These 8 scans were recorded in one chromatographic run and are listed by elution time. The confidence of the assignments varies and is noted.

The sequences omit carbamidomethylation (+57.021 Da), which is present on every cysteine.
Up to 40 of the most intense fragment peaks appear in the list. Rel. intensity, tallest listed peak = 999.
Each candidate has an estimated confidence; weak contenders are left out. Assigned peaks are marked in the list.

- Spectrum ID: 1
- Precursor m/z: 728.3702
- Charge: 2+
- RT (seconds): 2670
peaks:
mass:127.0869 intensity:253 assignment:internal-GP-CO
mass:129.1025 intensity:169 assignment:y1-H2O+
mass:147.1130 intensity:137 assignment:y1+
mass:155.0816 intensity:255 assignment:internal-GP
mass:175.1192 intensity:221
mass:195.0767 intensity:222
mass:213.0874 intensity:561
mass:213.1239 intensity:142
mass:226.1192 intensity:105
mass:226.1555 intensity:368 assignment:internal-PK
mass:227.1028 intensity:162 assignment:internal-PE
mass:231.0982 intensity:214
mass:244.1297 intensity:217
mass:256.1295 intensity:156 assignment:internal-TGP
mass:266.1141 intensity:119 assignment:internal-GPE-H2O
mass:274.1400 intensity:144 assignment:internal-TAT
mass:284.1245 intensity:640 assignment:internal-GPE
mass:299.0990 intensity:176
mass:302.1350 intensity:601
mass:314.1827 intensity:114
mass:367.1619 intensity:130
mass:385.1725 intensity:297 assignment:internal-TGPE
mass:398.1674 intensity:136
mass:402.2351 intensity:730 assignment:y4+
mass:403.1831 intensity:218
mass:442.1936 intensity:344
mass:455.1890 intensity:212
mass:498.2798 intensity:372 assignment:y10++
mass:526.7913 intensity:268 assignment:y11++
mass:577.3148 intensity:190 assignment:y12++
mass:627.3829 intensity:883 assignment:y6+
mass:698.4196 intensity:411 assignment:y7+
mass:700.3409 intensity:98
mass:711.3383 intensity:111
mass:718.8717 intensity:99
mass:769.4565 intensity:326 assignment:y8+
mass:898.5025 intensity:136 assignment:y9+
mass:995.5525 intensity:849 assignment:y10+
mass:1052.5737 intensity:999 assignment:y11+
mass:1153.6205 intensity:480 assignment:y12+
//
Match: [+43.0058]-STATGPEAAPKPSAK
Confidence in the match: fairly high

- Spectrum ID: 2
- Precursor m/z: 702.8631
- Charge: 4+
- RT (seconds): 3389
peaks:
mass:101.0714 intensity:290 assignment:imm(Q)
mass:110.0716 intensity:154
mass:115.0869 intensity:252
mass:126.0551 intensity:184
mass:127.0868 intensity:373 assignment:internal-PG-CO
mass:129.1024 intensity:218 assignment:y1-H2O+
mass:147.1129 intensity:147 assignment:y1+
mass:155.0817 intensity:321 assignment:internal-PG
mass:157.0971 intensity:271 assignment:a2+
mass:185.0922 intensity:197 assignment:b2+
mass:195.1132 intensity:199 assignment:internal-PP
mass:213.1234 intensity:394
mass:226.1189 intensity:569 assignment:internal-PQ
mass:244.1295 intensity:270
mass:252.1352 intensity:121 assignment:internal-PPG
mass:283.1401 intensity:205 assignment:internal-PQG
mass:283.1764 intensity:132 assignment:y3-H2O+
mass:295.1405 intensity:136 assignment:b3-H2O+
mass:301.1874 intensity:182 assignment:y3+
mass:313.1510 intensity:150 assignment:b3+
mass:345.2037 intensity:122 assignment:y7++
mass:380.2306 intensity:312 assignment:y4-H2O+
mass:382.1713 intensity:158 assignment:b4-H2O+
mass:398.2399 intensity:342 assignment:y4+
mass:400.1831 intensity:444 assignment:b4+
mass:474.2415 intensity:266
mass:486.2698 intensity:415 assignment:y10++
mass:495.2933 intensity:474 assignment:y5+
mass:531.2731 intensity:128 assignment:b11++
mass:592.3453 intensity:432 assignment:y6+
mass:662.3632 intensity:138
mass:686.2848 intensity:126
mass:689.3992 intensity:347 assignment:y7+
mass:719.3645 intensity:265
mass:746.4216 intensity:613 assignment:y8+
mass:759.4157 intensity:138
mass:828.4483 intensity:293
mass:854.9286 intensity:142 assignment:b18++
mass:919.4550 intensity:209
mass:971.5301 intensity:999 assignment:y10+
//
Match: SPQSPPGKPQGPPPQGGNQPQGPPPPPGK at M+1
Confidence in the match: fairly high

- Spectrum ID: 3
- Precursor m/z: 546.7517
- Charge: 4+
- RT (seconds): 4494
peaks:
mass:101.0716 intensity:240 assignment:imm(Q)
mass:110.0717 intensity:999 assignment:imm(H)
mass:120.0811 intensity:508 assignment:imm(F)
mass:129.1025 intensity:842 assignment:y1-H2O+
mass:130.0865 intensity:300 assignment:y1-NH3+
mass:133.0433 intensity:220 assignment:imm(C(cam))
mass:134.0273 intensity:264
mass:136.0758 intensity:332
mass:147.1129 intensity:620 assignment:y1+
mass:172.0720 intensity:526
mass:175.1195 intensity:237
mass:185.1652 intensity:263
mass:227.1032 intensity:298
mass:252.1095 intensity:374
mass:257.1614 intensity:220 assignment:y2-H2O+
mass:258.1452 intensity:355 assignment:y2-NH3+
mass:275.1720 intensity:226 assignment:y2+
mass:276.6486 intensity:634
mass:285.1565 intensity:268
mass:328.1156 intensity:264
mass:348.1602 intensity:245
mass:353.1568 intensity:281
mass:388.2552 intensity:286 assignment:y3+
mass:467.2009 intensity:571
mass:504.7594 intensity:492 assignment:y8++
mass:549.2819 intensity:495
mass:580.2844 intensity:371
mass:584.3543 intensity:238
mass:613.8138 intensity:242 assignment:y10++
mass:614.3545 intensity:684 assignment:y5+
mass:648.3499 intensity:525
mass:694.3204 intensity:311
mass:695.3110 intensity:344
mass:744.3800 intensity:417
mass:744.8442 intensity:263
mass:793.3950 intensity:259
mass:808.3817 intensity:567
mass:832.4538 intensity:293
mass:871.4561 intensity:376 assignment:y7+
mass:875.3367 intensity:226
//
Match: [+42.0106]-SQPNLDTCAFHEQPELQK
Confidence in the match: fairly high

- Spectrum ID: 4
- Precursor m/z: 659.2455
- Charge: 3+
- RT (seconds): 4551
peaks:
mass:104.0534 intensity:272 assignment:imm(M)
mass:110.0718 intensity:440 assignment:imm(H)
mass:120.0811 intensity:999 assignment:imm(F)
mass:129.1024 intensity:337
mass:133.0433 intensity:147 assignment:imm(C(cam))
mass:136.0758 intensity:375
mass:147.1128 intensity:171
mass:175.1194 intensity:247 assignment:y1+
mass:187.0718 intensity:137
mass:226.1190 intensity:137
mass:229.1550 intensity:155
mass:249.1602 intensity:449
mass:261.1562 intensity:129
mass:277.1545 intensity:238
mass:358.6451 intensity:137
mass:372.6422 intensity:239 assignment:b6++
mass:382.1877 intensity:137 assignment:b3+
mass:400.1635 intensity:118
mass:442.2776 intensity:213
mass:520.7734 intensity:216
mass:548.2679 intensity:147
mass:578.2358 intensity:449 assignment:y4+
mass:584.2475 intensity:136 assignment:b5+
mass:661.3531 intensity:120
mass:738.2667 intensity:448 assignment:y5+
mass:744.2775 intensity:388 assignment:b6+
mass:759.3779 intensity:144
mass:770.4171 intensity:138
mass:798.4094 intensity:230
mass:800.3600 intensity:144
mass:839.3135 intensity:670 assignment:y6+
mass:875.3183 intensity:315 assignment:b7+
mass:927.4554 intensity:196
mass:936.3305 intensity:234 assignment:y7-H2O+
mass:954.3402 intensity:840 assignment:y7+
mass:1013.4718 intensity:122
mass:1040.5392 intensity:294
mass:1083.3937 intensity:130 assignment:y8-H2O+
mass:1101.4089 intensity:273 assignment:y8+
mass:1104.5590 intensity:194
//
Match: PFHSN[+0.9840]CMFDTCNCER
Confidence in the match: high

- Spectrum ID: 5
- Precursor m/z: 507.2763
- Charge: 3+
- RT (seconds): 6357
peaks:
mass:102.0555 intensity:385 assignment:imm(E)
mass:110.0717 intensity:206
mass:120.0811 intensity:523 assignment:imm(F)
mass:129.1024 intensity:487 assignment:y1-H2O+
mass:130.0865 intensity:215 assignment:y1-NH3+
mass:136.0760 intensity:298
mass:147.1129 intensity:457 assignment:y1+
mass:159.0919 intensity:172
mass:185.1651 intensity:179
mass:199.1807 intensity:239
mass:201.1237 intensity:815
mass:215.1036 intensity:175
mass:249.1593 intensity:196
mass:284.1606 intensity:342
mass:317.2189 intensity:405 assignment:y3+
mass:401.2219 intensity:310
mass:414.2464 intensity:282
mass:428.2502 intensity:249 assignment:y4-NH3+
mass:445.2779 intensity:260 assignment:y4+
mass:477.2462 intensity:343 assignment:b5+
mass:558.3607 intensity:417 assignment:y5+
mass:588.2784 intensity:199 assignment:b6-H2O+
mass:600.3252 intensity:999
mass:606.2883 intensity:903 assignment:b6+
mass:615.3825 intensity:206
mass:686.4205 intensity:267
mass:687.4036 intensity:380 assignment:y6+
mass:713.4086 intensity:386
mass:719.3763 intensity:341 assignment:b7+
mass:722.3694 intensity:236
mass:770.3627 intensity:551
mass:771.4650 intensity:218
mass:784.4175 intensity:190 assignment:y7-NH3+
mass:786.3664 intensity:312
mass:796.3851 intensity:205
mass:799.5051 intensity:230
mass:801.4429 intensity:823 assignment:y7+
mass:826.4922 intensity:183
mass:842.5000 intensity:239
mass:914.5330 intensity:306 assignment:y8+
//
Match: KGGSFQ[+0.9840]LNELQGLK
Confidence in the match: high

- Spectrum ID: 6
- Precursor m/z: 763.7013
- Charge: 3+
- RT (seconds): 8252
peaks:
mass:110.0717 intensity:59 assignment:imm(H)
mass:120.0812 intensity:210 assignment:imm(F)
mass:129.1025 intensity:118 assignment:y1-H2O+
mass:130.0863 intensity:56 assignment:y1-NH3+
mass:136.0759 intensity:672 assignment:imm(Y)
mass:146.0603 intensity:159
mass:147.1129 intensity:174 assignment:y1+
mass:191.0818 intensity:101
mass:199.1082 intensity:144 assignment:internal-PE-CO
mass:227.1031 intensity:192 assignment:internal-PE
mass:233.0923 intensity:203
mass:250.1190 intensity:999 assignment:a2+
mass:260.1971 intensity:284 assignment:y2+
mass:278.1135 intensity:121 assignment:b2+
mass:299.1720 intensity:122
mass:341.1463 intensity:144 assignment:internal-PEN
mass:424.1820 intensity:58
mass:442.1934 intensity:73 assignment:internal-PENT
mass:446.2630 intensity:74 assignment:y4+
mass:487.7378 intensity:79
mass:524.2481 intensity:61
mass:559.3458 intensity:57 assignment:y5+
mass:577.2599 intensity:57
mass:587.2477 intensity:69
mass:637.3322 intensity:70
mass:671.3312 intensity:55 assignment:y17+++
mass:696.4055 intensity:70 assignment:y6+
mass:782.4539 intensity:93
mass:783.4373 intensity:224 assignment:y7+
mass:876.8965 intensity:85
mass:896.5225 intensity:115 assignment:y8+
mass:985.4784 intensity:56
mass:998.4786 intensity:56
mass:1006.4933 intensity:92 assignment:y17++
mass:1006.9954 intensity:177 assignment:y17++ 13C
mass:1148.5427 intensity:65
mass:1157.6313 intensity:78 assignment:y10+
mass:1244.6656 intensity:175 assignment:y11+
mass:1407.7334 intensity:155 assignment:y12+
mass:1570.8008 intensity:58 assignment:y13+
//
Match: NYPENTYYSNFISHLAN[+0.9840]IK
Confidence in the match: high

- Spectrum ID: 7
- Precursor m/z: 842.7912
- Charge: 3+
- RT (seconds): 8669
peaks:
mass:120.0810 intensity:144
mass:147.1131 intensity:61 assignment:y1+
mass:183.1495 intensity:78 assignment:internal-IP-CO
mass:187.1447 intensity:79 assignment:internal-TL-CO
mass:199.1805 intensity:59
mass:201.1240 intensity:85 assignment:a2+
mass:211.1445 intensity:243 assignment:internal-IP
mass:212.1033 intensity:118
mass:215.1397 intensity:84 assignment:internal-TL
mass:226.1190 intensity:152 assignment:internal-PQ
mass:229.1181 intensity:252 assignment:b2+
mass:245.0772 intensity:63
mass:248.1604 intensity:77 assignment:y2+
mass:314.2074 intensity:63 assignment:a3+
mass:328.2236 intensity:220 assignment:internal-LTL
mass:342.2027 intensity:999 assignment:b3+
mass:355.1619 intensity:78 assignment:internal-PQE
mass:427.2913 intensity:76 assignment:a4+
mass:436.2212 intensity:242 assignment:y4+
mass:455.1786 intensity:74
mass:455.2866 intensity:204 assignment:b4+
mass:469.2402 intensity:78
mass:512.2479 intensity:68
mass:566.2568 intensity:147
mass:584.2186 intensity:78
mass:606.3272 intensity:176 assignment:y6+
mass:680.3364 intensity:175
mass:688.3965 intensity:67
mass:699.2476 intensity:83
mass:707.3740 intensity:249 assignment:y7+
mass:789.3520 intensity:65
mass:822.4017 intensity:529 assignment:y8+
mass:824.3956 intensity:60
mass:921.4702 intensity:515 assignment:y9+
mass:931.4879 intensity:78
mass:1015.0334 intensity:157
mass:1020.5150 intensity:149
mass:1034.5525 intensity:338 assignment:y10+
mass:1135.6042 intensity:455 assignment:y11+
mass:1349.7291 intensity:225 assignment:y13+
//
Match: IDIIPN[+0.9840]PQERTLTLVDTGIGMTK
Confidence in the match: low
Competing matches: IDIIPNPQ[+0.9840]ERTLTLVDTGIGMTK, very low; IDIIPNPQERTLTLVDTGIGMTK at M+1, very low

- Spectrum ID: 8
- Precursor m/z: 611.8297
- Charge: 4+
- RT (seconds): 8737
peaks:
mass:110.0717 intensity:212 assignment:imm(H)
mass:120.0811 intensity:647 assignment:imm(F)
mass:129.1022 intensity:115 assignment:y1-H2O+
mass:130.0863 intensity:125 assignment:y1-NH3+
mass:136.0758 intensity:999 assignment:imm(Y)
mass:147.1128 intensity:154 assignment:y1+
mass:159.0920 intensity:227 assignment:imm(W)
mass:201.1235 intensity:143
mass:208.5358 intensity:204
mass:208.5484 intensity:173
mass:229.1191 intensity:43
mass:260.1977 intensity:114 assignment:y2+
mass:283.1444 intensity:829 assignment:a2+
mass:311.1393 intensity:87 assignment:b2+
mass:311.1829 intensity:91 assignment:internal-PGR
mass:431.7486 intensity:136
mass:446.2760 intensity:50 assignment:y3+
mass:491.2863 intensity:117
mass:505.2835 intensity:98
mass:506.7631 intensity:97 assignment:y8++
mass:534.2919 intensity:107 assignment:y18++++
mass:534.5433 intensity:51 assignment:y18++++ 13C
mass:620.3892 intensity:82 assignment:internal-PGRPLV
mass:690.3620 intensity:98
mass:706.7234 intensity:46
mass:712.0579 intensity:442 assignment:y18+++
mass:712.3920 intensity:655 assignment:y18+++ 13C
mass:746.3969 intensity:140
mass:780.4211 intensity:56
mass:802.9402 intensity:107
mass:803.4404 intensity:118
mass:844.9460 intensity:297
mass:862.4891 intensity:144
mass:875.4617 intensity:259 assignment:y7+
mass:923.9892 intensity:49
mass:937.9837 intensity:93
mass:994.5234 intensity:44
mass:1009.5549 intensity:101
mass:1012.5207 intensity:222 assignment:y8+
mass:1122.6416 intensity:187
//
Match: YFPGRPLVQNFLHSVNEWLK
Confidence in the match: fairly high

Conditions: Sample source (organism): Homo sapiens. Sample details: material: stimulated saliva; extract: LysC and trypsin digest; method: nano-LC C18 reversed phase, Q Exactive HF, top12 DDA HCD. Protease used: trypsin. Ions fragmented via HCD.